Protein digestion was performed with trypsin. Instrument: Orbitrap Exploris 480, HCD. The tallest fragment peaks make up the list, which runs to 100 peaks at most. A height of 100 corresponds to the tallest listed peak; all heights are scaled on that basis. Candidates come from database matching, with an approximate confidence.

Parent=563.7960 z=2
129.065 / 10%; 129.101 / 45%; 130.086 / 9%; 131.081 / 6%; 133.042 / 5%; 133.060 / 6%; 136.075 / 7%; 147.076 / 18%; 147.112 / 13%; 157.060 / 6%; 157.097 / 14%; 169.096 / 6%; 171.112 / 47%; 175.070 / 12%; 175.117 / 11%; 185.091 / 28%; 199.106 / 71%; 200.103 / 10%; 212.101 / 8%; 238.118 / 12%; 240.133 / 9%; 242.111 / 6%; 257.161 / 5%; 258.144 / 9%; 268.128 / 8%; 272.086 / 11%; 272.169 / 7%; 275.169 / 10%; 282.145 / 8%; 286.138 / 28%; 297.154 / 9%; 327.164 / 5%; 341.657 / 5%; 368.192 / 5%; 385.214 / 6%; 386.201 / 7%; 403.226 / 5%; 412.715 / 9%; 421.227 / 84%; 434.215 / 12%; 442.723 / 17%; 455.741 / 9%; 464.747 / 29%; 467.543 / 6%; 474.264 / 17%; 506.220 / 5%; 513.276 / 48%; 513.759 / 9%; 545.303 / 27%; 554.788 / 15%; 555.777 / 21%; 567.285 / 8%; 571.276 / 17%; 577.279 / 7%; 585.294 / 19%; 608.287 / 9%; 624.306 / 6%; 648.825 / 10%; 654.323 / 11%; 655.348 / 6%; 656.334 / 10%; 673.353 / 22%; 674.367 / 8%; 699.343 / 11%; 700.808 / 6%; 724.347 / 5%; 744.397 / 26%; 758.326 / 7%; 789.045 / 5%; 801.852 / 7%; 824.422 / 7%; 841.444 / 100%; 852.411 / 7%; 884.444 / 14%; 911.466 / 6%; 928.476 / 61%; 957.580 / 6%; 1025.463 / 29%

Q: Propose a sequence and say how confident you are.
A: TPSPAQAAQQK
Chance of being right: 0.99

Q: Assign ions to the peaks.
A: 841.44: y8, 421.23: y8 2+, 199.11: b2, 928.48: y9, 513.28: y10 2+, 171.11: a2, 129.10: y1-H2O, 464.75: y9 2+, 286.14: b3, 185.09: int. PS, 545.30: y5, 744.40: y7, 673.35: y6, 474.26: y4, 554.79: precursor-H2O 2+, 157.10: int. PS-CO, 147.11: y1, 656.33: y6-NH3, 200.10: int. AQ, 275.17: y2, 297.15: int. PAQ, 455.74: y9-H2O 2+, 258.14: a3, 130.09: y1-NH3, 412.72: y8-NH3 2+, 567.29: int. PAQAAQ, 268.13: b3-H2O, 282.15: int. PSP, 852.41: b9, 386.20: y3-NH3, 824.42: y8-NH3, 169.10: int. PA, 385.21: y3-H2O, 911.47: y9-NH3, 724.35: b8, 403.23: y3, 368.19: int. PAQA, 257.16: y2-H2O

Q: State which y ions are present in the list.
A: y1, y2, y3, y4, y5, y6, y7, y8, y9 and y10.

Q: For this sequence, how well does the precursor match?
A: Using the theoretical m/z of 563.7962, one obtains an error of -0.3 ppm.

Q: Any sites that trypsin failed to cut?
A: No missed sites.